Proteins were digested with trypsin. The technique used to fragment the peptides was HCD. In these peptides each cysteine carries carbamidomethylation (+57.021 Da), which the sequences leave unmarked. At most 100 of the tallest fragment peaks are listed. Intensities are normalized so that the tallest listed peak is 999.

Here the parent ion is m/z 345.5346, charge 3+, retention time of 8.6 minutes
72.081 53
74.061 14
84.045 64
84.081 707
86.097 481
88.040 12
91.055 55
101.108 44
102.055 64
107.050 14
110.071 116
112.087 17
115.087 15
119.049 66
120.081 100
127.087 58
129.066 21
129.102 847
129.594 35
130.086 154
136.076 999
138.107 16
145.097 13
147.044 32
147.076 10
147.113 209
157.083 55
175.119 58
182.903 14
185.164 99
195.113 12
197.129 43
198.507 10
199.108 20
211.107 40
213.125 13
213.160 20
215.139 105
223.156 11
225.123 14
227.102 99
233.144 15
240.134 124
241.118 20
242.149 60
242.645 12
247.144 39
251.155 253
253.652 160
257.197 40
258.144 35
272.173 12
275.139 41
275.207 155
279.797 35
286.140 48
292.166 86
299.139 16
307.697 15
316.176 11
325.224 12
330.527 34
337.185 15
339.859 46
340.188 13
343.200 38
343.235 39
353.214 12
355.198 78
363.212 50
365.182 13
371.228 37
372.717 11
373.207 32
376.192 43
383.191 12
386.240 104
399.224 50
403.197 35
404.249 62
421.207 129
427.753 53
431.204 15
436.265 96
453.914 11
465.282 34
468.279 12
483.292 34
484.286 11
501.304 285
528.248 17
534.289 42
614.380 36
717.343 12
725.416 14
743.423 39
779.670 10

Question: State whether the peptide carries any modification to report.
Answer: Nope.

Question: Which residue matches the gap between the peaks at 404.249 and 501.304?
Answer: The separation is 97.055, consistent with proline (P) at residue mass 97.053.

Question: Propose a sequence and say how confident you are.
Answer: YKELPEKK (confident, 99%)

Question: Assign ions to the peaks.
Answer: y1 147.113 | y1++ 74.061 | y2 275.207 | y2++ 138.107 | y3 404.249 | y4 501.304 | y4++ 251.155 | y5 614.380 | y5++ 307.697 | y6 743.423 | y7++ 436.265 | b2 292.166 | b3 421.207 | b3++ 211.107 | b4 534.289 | b5++ 316.176 | y1-H2O 129.102 | y1-NH3 130.086 | y2-H2O 257.197 | y2-NH3++ 129.594 | y3-H2O 386.240 | y4-H2O 483.292 | y4-H2O++ 242.149 | y4-NH3++ 242.645 | y6-H2O 725.416 | y6-H2O++ 363.212 | y7-NH3++ 427.753 | b2-NH3 275.139 | b3-H2O 403.197 | prec-NH3+++ 339.859 | int. PE-CO 199.108 | int. PE 227.102 | int. KE-H2O 240.134 | int. KE 258.144 | int. PEK-H2O 337.185 | int. ELP 340.188 | int. PEK 355.198 | int. KEL 371.228 | int. KELP 468.279 | immonium E-H2O 84.045 | immonium K-NH3 84.081 | immonium L/I 86.097 | immonium K 101.108 | immonium E 102.055 | immonium Y 136.076

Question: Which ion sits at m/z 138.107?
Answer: The peak at m/z 138.107 is assigned to y2++, which represents the last 2 residues (KK), charge 2+.

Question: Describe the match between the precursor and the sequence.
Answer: Error +1.1 ppm vs. calculated m/z 345.5342.

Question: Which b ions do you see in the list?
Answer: b2, b3, b4 and b5.

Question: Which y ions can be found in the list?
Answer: y1, y2, y3, y4, y5, y6 and y7.